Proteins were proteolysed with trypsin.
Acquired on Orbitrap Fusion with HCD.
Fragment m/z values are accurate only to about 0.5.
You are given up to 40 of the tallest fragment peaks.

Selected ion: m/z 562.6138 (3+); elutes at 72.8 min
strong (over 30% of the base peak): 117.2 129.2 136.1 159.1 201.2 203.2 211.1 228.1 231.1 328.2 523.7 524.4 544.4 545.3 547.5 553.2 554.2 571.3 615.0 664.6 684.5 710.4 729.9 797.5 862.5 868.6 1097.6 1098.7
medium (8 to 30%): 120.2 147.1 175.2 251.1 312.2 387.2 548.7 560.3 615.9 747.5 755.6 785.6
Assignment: VQMVMNDASWHLVR, 0.99
Modified residues: none; Calculated mass: 1684.8178 Da; Error: +1.1 ppm; Share of listed intensity explained: 42%; Bonds covered: 10 of 13; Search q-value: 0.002; Precursor neutral mass: 1684.820 Da
Marked peaks: 615.0 [y10(2+)], 228.1 [b2], 729.9 [y12(2+)], 524.4 [y4], 710.4 [y5], 797.5 [y6], 211.1 [b2-NH3], 664.6 [y11(2+)], 1097.6 [y9], 571.3 [b5-H2O], 868.6 [y7], 1098.7 [y9 13C], 159.1 [Imm-W], 175.2 [y1], 387.2 [y3], 747.5 [b13-H2O(2+)]